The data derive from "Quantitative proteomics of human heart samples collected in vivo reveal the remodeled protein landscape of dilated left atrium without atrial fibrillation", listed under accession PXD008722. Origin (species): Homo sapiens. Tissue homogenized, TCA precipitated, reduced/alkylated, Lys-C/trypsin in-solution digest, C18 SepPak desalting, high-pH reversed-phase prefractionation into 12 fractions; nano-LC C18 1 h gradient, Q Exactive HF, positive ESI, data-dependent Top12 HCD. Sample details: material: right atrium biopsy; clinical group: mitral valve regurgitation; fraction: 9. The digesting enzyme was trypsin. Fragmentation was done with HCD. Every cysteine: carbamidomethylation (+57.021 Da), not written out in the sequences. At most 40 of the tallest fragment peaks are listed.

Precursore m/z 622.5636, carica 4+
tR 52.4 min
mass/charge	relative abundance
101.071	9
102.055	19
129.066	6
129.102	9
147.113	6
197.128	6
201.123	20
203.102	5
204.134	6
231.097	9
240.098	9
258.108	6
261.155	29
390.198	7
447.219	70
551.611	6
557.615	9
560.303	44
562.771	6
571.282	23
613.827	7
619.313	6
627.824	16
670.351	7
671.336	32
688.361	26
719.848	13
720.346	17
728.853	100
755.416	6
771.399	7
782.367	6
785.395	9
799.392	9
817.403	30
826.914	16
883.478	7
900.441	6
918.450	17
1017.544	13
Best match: RENKNLQEEISDLTEQLGEGGK - 0.99
Chemical formula: C102H171N31O41
Mass error: +0.2 ppm
Intensity explained: 92%
Bond coverage: 15 of 21
Species: Homo sapiens
Neutral mass: 2486.225 Da
What each peak is: 147.113 = y1, 204.134 = y2, 261.155 = y3, 390.198 = y4, 447.219 = y5, 560.303 = y6, 688.361 = y7, 817.403 = y8, 918.450 = y9, 755.416 = b6, 883.478 = b7, 571.282 = b9^2+, 627.824 = b10^2+, 671.336 = b11^2+, 728.853 = b12^2+, 785.395 = b13^2+, 557.615 = b14^3+, 900.441 = b15^2+, 129.102 = y1-H2O, 670.351 = y7-H2O, 799.392 = y8-H2O, 562.771 = b9-NH3^2+, 619.313 = b10-NH3^2+, 719.848 = b12-H2O^2+, 720.346 = b12-NH3^2+, 826.914 = b14-H2O^2+, 201.123 = int(IS), 203.102 = int(TE-CO), 231.097 = int(TE), 240.098 = int(QE-H2O), 258.108 = int(QE), 101.071 = Imm-Q, 102.055 = Imm-E